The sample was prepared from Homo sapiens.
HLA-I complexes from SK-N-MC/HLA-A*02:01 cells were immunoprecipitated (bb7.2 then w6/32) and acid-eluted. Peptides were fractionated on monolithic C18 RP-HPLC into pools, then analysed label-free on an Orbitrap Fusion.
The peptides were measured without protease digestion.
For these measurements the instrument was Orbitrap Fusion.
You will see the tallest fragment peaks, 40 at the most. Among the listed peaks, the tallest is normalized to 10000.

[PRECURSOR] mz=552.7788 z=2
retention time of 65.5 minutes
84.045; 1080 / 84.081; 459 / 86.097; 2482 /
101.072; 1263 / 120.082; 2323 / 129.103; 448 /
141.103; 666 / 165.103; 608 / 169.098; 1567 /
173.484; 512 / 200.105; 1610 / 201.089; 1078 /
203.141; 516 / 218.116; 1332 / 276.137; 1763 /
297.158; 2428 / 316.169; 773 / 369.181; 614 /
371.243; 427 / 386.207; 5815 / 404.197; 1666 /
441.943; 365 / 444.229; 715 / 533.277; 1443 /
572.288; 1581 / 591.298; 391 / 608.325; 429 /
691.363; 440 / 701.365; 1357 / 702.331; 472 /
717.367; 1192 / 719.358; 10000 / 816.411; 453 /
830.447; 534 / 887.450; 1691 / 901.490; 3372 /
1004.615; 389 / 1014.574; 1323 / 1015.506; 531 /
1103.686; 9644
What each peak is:
Q-NH3 immonium	84.045
Q immonium	101.072
F immonium	120.082
PA-CO internal	141.103
PA internal	169.098
y_2-H2O	200.105
y_2-NH3	201.089
y_2	218.116
b_2	276.137
QPA internal	297.158
PAF internal	316.169
y_4-NH3	369.181
y_4	386.207
b_3	404.197
QPAF internal	444.229
y_5	533.277
b_5	572.288
a_6	691.363
y_7	701.365
b_6-NH3	702.331
b_6	719.358
b_7	816.411
b_8	887.450
b_9	1015.506
Peptide matches:
1. FQQPAFPAQA (confidence 0.99)
Formula: C52H73N13O14
Theoretical neutral mass: 1103.5400 Da
Error: +2.8 ppm
Intensity explained: 65%
Bonds covered: 7 of 9
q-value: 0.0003
Protein match: Arf-GAP domain and FG repeat-containing protein 1 (AGFG1, P52594)
Position in protein: 490-499
Protein's organism: Homo sapiens
Precursor neutral mass: 1103.543 Da